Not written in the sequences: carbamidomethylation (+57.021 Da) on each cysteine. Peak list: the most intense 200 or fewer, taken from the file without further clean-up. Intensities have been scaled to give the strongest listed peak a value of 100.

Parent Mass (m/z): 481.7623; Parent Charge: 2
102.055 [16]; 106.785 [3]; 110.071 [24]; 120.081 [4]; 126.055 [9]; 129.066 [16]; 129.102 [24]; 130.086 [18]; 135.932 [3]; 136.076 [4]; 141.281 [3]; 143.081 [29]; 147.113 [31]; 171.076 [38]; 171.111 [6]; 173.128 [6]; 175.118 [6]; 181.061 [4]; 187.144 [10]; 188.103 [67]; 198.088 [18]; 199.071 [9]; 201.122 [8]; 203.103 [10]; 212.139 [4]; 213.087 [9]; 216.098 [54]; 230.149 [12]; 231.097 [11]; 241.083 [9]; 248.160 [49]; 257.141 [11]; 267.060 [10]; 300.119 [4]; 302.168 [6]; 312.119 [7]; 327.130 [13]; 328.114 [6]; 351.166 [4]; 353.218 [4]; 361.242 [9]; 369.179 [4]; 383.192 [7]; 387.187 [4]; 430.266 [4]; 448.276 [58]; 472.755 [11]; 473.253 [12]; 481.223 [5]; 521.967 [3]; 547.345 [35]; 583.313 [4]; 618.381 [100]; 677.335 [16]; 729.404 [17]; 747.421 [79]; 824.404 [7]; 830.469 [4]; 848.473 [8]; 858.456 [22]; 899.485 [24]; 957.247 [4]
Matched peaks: 102.055 = imm(E); 129.102 = y1-H2O; 130.086 = y1-NH3; 147.113 = y1; 171.111 = internal-AV; 173.128 = internal-SL-CO; 188.103 = a2; 198.088 = b2-H2O; 199.071 = b2-NH3; 201.122 = internal-SL; 203.103 = internal-TE-CO; 213.087 = internal-TE-H2O; 216.098 = b2; 230.149 = y2-H2O; 231.097 = internal-TE; 248.160 = y2; 302.168 = internal-SLT; 327.130 = b3-H2O; 328.114 = b3-NH3; 361.242 = y3; 387.187 = internal-EAVS; 430.266 = y4-H2O; 448.276 = y4; 472.755 = parent-H2O++; 473.253 = parent-H2O++ iso1; 547.345 = y5; 618.381 = y6; 747.421 = y7; 830.469 = y8-H2O; 848.473 = y8
Peptide: NTEAVSLTK - 0.99
Mods: none; Chemical formula: C40H71N11O16; Calculated monoisotopic mass: 961.5080 Da; Bond coverage: 8 of 8; Neutral mass: 961.510 Da; Residues the ladder does not order: none

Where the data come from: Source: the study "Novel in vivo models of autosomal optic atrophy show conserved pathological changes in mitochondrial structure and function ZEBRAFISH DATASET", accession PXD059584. This one is from Danio rerio. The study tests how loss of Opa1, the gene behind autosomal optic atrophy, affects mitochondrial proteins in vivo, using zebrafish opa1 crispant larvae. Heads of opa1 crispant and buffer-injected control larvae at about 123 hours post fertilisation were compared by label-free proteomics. Conditions of this sample: material: larval heads. enzyme=trypsin. MS used: Q Exactive. Fragment peaks have been charge-reduced to 1+ wherever their charge could be determined.